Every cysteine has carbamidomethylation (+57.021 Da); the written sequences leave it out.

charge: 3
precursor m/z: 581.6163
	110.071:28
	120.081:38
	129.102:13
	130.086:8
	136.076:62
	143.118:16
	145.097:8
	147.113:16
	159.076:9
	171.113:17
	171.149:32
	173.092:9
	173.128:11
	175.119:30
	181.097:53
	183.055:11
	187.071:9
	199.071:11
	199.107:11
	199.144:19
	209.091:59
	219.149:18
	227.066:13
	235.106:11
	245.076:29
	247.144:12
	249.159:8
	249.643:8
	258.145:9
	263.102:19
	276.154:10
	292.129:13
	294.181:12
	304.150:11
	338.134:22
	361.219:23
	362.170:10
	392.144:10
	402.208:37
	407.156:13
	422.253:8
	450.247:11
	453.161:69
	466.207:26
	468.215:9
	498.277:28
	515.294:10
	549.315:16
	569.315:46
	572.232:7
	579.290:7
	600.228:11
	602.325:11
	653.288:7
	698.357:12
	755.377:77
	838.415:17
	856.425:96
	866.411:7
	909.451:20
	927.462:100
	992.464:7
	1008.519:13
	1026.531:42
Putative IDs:
#1 EPEDFVVATGEAHSVR, probability 99%
PTMs: none
Theoretical neutral mass: 1741.8271 Da
Matched intensity: 71%
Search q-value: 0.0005
Order taken from the database: E1-V6, S14-V15
Labelled peaks: 110.071: H immonium; 120.081: F immonium; 143.118: int VA-CO; 145.097: int AT-CO; 159.076: int TG; 171.113: int VA; 171.149: int VV-CO; 173.092: int AT; 175.119: y1; 187.071: int GE; 199.107: a2; 199.144: int VV; 209.091: b2-H2O; 219.149: int FV-CO; 227.066: int ED-H2O; 235.106: int DF-CO; 245.076: int ED; 247.144: int FV; 249.643: y4^2; 263.102: int DF; 276.154: y5-H2O^2; 338.134: b3-H2O; 361.219: y3; 362.170: int DFV; 392.144: int EDF; 453.161: b4-H2O; 498.277: y4; 569.315: y5; 600.228: b5-H2O; 698.357: y6; 755.377: y7; 838.415: y8-H2O; 856.425: y8; 909.451: y9-H2O; 927.462: y9; 1008.519: y10-H2O; 1026.531: y10

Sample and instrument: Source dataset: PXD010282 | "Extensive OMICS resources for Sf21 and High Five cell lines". The study's record names Spodoptera frugiperda and Trichoplusia ni. Experimental condition: strain: Sf21; material: cells; extract: tryptic peptides, high pH reversed-phase prefractionated; method: MaxQuant Andromeda peak list, HCD FTMS. Cleavage enzyme: trypsin. Peaks come from MaxQuant's processed lists, in which most multiply charged fragments are given as 1+.